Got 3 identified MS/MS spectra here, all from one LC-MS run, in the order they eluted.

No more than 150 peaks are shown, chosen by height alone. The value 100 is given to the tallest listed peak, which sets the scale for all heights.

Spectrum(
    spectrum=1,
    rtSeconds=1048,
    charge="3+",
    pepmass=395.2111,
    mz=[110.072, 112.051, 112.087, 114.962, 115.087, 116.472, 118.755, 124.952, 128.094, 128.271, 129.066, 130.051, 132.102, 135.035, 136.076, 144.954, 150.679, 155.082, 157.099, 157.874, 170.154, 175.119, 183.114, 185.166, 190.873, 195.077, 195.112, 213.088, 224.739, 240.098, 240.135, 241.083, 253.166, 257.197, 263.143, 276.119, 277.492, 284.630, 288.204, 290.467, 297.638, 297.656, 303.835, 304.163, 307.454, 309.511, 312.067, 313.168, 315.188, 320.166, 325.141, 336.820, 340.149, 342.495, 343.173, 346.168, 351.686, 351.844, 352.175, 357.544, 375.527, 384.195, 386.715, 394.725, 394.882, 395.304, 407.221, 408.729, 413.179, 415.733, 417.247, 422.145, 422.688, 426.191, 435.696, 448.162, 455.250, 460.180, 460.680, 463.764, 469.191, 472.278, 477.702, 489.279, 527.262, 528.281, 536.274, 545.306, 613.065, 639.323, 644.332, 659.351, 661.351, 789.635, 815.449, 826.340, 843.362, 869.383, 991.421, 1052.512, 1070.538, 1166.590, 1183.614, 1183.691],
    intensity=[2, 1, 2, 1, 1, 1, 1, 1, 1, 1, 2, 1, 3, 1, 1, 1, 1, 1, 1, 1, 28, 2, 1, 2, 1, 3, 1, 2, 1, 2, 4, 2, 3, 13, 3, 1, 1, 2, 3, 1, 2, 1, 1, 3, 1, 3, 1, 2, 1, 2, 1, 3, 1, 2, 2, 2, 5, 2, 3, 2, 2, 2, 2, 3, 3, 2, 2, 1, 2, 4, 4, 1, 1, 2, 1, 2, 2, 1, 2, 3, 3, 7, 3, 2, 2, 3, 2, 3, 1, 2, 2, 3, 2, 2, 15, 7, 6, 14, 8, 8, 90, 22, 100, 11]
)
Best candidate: [Gln->pyro-Glu]-QEKRNQERL
Posterior probability: 90%
Cleavages seen: 7 of 8; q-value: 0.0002
Interpreted peaks: [(1183.614, "prec"), (815.449, "y6"), (472.278, "y7²⁺"), (417.247, "y3"), (132.102, "y1"), (545.306, "y4"), (463.764, "y7-NH3²⁺"), (528.281, "y4-NH3"), (659.351, "y5"), (288.204, "y2"), (263.143, "b4²⁺"), (241.083, "b2"), (384.195, "b6²⁺"), (112.087, "immonium R-NH3"), (213.088, "a2"), (320.166, "b5²⁺"), (639.323, "b5"), (315.188, "y7³⁺")]

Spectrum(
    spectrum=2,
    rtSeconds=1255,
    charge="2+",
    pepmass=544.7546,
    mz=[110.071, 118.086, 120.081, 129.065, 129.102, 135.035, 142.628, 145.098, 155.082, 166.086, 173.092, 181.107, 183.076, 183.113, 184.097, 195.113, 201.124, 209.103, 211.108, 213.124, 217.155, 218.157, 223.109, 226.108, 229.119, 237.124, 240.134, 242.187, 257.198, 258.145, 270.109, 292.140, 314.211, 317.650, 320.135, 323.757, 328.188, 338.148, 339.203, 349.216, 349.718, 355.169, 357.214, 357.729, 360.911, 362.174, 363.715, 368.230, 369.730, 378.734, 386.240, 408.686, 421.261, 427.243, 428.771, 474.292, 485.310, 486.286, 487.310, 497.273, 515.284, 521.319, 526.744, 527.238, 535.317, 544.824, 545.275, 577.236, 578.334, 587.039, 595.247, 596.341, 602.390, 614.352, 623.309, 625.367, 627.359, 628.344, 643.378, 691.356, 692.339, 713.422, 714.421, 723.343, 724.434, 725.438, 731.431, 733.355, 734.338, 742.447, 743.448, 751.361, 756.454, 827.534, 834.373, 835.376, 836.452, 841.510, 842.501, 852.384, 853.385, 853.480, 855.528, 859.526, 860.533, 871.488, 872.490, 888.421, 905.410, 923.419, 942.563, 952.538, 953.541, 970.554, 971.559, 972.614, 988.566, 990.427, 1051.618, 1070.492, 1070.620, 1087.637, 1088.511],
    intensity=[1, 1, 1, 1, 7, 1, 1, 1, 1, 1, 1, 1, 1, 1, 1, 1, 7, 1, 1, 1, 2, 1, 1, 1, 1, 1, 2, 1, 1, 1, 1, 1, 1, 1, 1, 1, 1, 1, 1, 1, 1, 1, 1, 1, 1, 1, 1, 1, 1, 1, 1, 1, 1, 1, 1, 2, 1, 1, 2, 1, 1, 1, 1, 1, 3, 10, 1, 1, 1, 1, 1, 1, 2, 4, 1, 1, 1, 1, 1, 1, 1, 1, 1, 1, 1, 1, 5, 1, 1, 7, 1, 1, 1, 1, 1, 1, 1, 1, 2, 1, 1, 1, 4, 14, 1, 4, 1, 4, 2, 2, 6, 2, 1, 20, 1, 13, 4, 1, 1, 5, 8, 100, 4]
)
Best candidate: EAHQEKEAF
Posterior probability: 90%
Cleavages seen: 7 of 8; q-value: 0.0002
Interpreted peaks: [(888.421, "y7"), (905.410, "b8-H2O"), (923.419, "b8"), (834.373, "b7-H2O"), (166.086, "y1"), (120.081, "immonium F"), (110.071, "immonium H"), (338.148, "b3"), (751.361, "y6"), (852.384, "b7"), (237.124, "y2"), (320.135, "b3-H2O"), (362.174, "b6²⁺"), (623.309, "y5"), (577.236, "b5-H2O"), (853.385, "b7 iso1"), (733.355, "y6-H2O"), (595.247, "b5"), (734.338, "y6-NH3"), (723.343, "b6"), (173.092, "a2"), (835.376, "b7-H2O iso1"), (183.076, "b2-H2O")]

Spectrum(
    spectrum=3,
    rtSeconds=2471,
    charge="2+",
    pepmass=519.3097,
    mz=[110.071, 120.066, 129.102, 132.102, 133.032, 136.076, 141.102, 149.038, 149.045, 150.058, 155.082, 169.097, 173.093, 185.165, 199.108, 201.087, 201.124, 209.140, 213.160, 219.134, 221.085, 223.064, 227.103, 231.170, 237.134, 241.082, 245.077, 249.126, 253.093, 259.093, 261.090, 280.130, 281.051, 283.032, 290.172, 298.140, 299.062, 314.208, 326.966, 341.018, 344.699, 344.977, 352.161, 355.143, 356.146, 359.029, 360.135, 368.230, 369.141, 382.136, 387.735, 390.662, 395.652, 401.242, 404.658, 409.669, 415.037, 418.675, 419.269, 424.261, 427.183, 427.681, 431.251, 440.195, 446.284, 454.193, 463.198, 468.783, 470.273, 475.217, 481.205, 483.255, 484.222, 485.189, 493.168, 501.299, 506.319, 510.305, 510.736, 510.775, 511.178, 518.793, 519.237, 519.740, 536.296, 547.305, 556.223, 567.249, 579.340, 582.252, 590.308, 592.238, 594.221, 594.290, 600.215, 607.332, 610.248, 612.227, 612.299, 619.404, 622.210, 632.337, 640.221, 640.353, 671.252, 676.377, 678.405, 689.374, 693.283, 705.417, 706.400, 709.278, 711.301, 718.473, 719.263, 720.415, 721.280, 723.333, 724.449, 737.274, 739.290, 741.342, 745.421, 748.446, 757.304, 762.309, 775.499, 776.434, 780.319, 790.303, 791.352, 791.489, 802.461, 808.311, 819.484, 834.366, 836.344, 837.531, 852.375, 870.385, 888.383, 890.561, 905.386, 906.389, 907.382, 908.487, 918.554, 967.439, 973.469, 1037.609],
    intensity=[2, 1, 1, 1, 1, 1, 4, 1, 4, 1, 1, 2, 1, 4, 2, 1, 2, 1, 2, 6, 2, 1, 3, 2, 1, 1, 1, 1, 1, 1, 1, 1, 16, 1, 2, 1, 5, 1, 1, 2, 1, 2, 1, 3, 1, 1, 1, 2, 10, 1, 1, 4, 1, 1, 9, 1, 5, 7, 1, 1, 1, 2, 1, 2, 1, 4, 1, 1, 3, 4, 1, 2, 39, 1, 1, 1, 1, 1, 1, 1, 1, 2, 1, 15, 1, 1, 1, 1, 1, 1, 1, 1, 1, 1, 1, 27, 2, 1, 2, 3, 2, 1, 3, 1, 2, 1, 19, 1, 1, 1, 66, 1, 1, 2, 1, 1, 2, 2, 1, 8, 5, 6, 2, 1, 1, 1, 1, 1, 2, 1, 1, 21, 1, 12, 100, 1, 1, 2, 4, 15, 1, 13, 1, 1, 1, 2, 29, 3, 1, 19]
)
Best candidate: AEIRHVLVT
Posterior probability: 99%
Cleavages seen: 7 of 8; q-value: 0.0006
Interpreted peaks: [(819.484, "b7"), (706.400, "b6"), (918.554, "b8"), (607.332, "b5"), (791.489, "a7"), (1037.609, "prec"), (678.405, "a6"), (890.561, "a8"), (219.134, "y2"), (185.165, "int VL-CO"), (470.273, "b4"), (837.531, "y7"), (110.071, "immonium H"), (201.124, "y2-H2O"), (213.160, "int VL"), (120.066, "y1"), (510.305, "prec-H2O²⁺"), (173.093, "a2"), (724.449, "y6"), (579.340, "a5"), (506.319, "int IRHV"), (201.087, "b2"), (419.269, "y7²⁺"), (237.134, "int HV"), (314.208, "y3-H2O"), (802.461, "b7-NH3"), (401.242, "b7-H2O²⁺"), (689.374, "b6-NH3"), (344.699, "b6-H2O²⁺"), (536.296, "int EIRH"), (590.308, "b5-NH3"), (209.140, "int HV-CO")]
Likely also present: APEEEDHVL [z=2] - y1 132.102, b2 169.097, y2 231.170, b3 298.140, y3 368.230, b4 427.183, y4 483.255, b5 556.223, y5 612.299, b6 671.252, y6 741.342, b7 808.311, y7 870.385, b8 907.382, y8 967.439

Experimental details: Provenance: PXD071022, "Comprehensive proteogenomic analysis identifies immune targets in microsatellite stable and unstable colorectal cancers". The sample was sourced from Homo sapiens. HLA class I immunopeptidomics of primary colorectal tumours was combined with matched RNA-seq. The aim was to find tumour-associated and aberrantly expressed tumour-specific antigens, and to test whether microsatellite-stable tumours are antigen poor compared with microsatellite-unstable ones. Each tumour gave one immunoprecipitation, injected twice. The sample: material: primary tumor tissue (large intestine); clinical group: colorectal adenocarcinoma; extract: HLA class I peptides (W6/32 immunoprecipitation). Measurement was carried out with no protease digestion. MS instrument: Orbitrap Ascend.